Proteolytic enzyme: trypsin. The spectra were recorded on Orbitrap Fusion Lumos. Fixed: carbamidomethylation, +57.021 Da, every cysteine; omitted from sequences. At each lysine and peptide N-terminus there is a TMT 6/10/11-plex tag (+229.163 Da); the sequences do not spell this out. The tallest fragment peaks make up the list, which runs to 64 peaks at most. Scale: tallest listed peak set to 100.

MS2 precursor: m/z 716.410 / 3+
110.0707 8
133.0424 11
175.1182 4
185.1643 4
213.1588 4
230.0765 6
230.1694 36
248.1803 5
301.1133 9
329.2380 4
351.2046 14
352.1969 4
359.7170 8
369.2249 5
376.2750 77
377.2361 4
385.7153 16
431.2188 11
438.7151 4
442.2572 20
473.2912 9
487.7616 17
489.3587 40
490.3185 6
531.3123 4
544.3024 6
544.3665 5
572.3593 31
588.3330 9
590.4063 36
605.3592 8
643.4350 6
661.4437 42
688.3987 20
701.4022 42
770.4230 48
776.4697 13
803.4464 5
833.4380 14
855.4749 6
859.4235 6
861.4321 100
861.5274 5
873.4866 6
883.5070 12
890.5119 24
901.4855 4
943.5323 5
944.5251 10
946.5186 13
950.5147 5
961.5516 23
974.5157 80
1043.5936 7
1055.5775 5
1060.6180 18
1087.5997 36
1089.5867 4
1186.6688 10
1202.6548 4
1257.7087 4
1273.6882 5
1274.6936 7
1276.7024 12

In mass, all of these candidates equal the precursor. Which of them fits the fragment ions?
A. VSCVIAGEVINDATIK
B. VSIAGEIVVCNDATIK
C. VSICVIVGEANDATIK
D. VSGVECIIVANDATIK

D
Ion matches (b and y): 8 for A, 8 for B, 10 for C and 17 for D.

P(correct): 0.99
Assigned peaks:
imm(C(cam)) 133.0424
internal-IV-CO 185.1643
internal-IV 213.1588
internal-ND 230.0765
whole tag 230.1694
internal-AND 301.1133
b1 329.2380
y1 376.2750
b3 473.2912
y2 489.3587
a4 544.3665
b4 572.3593
y3 590.4063
y4-H2O 643.4350
y4 661.4437
b5 701.4022
y5 776.4697
a6 833.4380
b6 861.4321
y6-NH3 873.4866
y6 890.5119
y15-NH3++ 901.4855
y7-H2O 943.5323
y7-NH3 944.5251
a7 946.5186
y7 961.5516
b7 974.5157
y8-NH3 1043.5936
y8 1060.6180
b8 1087.5997
b9 1186.6688
b10 1257.7087